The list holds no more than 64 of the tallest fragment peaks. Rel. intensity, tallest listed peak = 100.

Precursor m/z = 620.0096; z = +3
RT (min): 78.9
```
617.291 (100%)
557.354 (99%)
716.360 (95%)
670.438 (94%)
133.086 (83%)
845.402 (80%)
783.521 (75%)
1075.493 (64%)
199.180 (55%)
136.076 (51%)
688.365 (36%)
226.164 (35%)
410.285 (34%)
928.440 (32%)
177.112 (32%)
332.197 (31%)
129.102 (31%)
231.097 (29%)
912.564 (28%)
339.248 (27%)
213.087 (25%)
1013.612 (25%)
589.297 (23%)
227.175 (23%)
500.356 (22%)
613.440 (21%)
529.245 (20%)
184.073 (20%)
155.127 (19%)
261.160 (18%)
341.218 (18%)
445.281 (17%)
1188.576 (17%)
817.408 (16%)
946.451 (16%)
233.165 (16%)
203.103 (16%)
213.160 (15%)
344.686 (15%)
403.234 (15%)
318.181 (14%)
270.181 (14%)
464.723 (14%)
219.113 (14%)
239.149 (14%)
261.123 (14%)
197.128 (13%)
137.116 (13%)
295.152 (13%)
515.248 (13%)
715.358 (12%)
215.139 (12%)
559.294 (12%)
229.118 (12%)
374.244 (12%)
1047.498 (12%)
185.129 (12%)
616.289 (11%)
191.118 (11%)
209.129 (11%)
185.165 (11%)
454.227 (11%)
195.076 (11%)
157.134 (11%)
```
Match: AR(+10)ESYVETELIFALAK(+8)
How sure: 99%
Mods: a heavy SILAC label on R2 and a heavy SILAC label on K16; Precursor mass error: +3.6 ppm; Cleavages seen: 12 of 15; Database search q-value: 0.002; Observed mass: 1857.007 Da
Peak identities: 136.076 [imm(Y)] | 137.116 [y1-H2O] | 155.127 [y1] | 157.134 [internal-AL-CO] | 185.129 [internal-AL] | 191.118 [internal-FA-CO] | 199.180 [internal-LI-CO] | 203.103 [internal-ET-CO] | 213.087 [internal-ET-H2O] | 219.113 [internal-FA] | 226.164 [y2] | 227.175 [internal-LI] | 229.118 [internal-VE] | 231.097 [internal-ET] | 233.165 [internal-IF-CO] | 261.160 [internal-IF] | 332.197 [internal-IFA] | 339.248 [y3] | 374.244 [internal-LIF] | 403.234 [internal-FALA] | 410.285 [y4] | 445.281 [internal-LIFA] | 454.227 [b4] | 464.723 [b8-H2O 2+] | 529.245 [b9-H2O 2+] | 557.354 [y5] | 589.297 [a5] | 617.291 [b5] | 670.438 [y6] | 688.365 [a6] | 716.360 [b6] | 783.521 [y7] | 817.408 [a7] | 845.402 [b7] | 912.564 [y8] | 928.440 [b8-H2O] | 946.451 [b8] | 1013.612 [y9] | 1047.498 [a9] | 1075.493 [b9] | 1188.576 [b10]

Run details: Cleavage enzyme: trypsin. These are HCD spectra acquired on Q Exactive HF.